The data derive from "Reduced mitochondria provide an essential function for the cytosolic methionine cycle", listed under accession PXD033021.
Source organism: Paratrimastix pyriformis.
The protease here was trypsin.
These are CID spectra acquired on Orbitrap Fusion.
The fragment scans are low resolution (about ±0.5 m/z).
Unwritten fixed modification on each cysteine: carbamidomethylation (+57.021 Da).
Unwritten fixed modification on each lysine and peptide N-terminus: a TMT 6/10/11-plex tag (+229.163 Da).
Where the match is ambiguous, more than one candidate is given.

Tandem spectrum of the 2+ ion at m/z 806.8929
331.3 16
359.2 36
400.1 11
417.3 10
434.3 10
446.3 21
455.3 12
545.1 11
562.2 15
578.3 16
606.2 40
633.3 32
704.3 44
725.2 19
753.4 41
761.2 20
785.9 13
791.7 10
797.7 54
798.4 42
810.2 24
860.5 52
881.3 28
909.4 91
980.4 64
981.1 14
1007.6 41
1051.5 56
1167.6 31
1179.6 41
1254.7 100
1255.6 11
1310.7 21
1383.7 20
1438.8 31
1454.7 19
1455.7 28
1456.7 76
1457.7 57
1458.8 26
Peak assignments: 434.3 = y3+, 562.2 = y4+, 633.3 = y5+, 704.3 = y6+, 860.5 = y8+, 1007.6 = y9+, 1167.6 = y10+, 1254.7 = y11+, 359.2 = b1+, 446.3 = b2+, 606.2 = b3+, 753.4 = b4+, 810.2 = b5+, 909.4 = b6+, 980.4 = b7+, 1051.5 = b8+, 1179.6 = b9+, 1310.7 = b10+, 1438.8 = b11+, 417.3 = y3-NH3+, 545.1 = y4-NH3+, 331.3 = a1+, 578.3 = a3+, 725.2 = a4+, 881.3 = a6+, 797.7 = precursor-H2O++, 1255.6 = y11+ 13C
Suggested sequence: ESCFGVAAQMQR
Certainty: firm
Calculated monoisotopic mass: 1611.7700 Da
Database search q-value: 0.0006
Source protein: Galactokinase (PAPYR_6471, A0ABQ8UHN6)
Taxon: Paratrimastix pyriformis
Observed mass: 1611.771 Da
Order not fixed by the main ion series: none